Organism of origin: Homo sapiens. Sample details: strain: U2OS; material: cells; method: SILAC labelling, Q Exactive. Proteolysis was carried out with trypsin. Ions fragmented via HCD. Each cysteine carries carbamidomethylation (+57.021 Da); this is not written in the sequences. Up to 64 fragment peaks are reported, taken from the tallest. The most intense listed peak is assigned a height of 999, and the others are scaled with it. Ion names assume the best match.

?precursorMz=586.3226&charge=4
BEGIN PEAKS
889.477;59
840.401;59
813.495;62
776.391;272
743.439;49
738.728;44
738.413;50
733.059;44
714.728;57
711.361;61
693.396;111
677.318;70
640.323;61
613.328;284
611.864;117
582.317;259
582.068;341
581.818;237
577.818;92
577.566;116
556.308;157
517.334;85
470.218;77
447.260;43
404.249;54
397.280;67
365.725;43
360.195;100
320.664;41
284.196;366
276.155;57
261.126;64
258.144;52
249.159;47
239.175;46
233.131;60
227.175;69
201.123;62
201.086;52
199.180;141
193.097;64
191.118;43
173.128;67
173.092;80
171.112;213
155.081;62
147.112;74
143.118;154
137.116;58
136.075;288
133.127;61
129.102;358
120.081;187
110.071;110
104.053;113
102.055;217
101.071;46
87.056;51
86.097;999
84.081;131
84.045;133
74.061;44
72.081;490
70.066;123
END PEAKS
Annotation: [(72.081, "imm. V"), (74.061, "y1^2"), (84.045, "imm. E-H2O"), (84.081, "imm. K-NH3"), (86.097, "imm. L/I"), (87.056, "imm. N"), (102.055, "a1"), (104.053, "imm. M"), (110.071, "imm. H"), (129.102, "y1-H2O"), (136.075, "imm. Y"), (143.118, "internal-IG-CO"), (147.112, "y1"), (171.112, "internal-IG"), (173.092, "a2"), (201.086, "b2"), (258.144, "y2-H2O"), (276.155, "y2"), (320.664, "b6-H2O^2"), (365.725, "y6^2"), (404.249, "y3"), (470.218, "b4-H2O"), (517.334, "y4"), (581.818, "parent-H2O^4"), (582.068, "parent-NH3^4"), (582.317, "parent-NH3^4 iso1"), (611.864, "y10^2"), (640.323, "b6-H2O"), (677.318, "b12-H2O^2"), (693.396, "y11^2"), (711.361, "b7-H2O"), (714.728, "y18^3"), (738.413, "y19^3"), (840.401, "b8-H2O")]
Candidates:
- EAMRIGAEVYHNLKNVIKEK (probable, 90%)
Error: +1.6 ppm | Protein's organism: Homo sapiens | Neutral mass: 2341.261 Da | Residues whose order the peaks leave open: M3-V9, H11-K14, N15-V16